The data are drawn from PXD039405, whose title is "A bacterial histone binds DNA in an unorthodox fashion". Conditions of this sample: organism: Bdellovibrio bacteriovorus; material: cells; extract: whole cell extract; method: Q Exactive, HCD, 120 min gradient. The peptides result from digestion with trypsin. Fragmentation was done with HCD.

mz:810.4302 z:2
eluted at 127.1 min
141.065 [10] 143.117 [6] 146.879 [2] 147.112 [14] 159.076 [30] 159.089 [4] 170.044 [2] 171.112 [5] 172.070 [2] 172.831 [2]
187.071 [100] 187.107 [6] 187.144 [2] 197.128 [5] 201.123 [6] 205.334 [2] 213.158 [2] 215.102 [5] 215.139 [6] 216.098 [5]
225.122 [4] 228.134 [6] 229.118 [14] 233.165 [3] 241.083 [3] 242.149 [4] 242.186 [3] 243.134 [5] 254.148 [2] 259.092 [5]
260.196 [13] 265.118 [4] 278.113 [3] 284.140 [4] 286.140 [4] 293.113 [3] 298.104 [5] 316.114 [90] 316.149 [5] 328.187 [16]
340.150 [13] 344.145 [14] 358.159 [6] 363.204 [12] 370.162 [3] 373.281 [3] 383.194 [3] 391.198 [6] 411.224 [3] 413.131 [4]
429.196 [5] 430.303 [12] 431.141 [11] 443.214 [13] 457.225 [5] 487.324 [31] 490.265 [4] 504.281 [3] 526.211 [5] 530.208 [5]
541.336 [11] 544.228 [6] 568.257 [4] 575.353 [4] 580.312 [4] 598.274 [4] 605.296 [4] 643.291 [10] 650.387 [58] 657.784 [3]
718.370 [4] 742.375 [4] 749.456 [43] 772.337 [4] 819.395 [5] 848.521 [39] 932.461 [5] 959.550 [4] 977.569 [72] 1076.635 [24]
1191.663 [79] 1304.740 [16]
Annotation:
143.117 → int. GI-CO
147.112 → y1
159.076 → a2
171.112 → int. GI
187.071 → b2
187.107 → int. DV-CO
201.123 → int. ID-CO
215.102 → int. DV
215.139 → int. EI-CO
225.122 → int. EI-H2O
228.134 → int. GGI
229.118 → int. ID
241.083 → int. EE-H2O
242.186 → y2-H2O
243.134 → int. EI
259.092 → int. EE
260.196 → y2
278.113 → int. YGG
298.104 → b3-H2O
316.114 → b3
328.187 → int. IDV
340.150 → int. EID-H2O
344.145 → int. DVE
358.159 → int. EID
373.281 → y3
391.198 → int. YGGI
429.196 → b4
430.303 → y4
443.214 → int. DVEV
487.324 → y5
526.211 → b5-H2O
544.228 → b5
643.291 → b6
650.387 → y6
749.456 → y7
772.337 → b7
848.521 → y8
959.550 → y9-H2O
977.569 → y9
1076.635 → y10
1191.663 → y11
1304.740 → y12
Assignment: GEEIDVEVVYGGILK (99%)
Modified residues: none
Chemical formula: C73H118N16O25
Calculated monoisotopic mass: 1618.8454 Da
Bonds covered: 13 of 14
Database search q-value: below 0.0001
From protein: Pyruvate kinase (B9G79_08650, A0A1Z3N867)
Location: 140-154
Organism: Bdellovibrio bacteriovorus
Stretches of unproven order: G1-E2